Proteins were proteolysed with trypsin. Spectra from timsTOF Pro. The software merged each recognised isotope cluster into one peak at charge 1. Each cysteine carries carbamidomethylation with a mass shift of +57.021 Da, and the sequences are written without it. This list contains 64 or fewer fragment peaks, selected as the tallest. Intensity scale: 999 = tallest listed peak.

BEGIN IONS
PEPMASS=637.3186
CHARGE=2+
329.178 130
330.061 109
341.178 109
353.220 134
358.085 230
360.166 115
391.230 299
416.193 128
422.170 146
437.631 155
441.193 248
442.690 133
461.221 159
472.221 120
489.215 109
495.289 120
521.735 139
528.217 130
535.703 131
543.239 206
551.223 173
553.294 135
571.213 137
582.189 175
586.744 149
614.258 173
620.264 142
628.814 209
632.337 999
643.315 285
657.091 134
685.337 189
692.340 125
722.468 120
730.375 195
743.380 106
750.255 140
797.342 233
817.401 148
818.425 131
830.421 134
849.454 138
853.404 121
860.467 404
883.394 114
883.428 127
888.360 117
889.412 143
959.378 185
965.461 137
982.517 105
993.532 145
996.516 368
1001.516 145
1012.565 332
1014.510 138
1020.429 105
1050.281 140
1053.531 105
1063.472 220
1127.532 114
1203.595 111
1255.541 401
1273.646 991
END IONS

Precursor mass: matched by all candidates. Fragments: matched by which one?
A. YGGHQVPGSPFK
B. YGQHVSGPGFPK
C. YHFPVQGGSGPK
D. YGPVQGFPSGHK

YGGHQVPGSPFK, candidate A. Matched fragment ions of the b and y series: 7 for A, 4 for B, 1 for C and 2 for D.

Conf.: 98%
Marked peaks:
y3: 391.230
b5: 543.239
precursor-NH3^2: 628.814
y6: 632.337
b9: 883.394
y9: 996.516
y10: 1053.531
b11: 1127.532